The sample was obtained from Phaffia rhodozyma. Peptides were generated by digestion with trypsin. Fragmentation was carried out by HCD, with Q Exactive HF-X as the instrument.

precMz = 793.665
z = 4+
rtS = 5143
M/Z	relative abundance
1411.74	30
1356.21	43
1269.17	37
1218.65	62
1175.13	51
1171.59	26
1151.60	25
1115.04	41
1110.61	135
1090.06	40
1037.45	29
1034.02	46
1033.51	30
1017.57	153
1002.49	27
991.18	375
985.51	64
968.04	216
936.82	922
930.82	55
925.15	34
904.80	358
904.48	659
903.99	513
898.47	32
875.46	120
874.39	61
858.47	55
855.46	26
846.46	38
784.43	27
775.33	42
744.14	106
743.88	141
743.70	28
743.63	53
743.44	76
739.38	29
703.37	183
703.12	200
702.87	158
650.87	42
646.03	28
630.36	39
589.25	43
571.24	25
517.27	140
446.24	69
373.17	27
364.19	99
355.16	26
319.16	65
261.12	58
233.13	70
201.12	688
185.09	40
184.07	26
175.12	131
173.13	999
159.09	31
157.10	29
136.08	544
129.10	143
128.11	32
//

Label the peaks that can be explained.
173.13 = a2 | 936.82 = y26(3+) | 201.12 = b2 | 904.48 = y17(2+) M+1 | 136.08 = Imm-Y | 903.99 = y17(2+) | 991.18 = y27(3+) | 968.04 = y18(2+) | 703.12 = y26(4+) M+1 | 703.37 = y26(4+) M+2 | 702.87 = y26(4+) | 1017.57 = y19(2+) | 129.10 = internal GV-28 | 743.88 = y27(4+) M+1 | 517.27 = y5 | 1110.61 = y20(2+) | 175.12 = y1 | 875.46 = y24(3+) | 744.14 = y27(4+) M+2 | 364.19 = b3 | 743.44 = y7 | 233.13 = internal YP-28 | 446.24 = y4 | 1218.65 = y22(2+) | 261.12 = internal YP | 858.47 = y8 | 743.63 = y27(4+) | 1175.13 = y21(2+) | 1356.21 = y25(2+) | 589.25 = internal PSSTSE | 185.09 = internal PS | 630.36 = y6 | 846.46 = y23(3+) | 1269.17 = y23(2+) | 159.09 = Imm-W | 1411.74 = y13 | 157.10 = internal GV | 373.17 = internal PSST | 784.43 = y14(2+) | 855.46 = y16(2+)

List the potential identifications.
TVYPSSTSEWVKPAARPVEIDDLIAGVDR
ID confidence: confident
Also possible: none found